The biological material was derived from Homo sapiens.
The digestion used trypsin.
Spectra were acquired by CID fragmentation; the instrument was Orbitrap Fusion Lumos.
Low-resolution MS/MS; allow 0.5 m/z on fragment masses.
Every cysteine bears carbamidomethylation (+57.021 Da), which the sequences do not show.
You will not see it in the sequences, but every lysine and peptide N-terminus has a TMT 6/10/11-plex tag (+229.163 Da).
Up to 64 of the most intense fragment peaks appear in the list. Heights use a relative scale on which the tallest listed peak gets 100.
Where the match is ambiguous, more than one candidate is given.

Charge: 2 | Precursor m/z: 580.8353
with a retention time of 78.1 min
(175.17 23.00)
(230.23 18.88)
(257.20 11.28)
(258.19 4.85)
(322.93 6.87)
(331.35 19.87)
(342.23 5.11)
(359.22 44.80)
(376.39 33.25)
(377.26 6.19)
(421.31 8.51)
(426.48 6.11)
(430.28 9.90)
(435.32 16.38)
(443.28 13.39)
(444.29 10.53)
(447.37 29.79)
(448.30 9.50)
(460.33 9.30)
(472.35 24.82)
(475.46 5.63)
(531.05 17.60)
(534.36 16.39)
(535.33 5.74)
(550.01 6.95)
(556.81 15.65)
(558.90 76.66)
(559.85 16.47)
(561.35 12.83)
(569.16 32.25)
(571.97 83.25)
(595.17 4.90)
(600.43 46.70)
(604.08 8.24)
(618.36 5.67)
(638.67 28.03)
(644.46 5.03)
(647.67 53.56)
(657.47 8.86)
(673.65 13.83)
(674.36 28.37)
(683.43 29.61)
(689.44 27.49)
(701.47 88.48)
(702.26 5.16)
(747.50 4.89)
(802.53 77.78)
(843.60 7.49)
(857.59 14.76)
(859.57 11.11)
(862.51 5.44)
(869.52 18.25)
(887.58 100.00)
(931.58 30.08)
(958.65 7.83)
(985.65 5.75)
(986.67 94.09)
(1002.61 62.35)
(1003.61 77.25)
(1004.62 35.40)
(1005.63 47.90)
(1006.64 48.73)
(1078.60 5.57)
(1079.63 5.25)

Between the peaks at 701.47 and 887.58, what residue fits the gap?
The observed gap, 186.11, agrees with the residue mass of tryptophan (W), 186.08.

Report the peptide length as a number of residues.
The peptide is 7 residues long.

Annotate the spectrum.
175.17 is y(1) +R, 460.33 is y(3) +WV, 561.35 is y(4) +T, 689.44 is y(5) +Q, 802.53 is y(6) +L, 359.22 is b(1) +E, 472.35 is b(2) +L, 600.43 is b(3) +Q, 701.47 is b(4) +T, 887.58 is b(5) +W, 986.67 is b(6) +V, 257.20 is y(2)-NH3, 443.28 is y(3)-NH3, 683.43 is b(4)-H2O, 869.52 is b(5)-H2O, 331.35 is a(1), 859.57 is a(5), 958.65 is a(6), 571.97 is parent-H2O++

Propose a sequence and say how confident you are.
ELQTWVR (prob. 0.90) / EIQTWVR (prob. 0.10)

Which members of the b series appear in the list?
b1, b2, b3, b4, b5 and b6.

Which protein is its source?
Zinc finger protein 24 (ZNF24, P17028), residues 107 to 113; it is shared, with other genes numbering 1.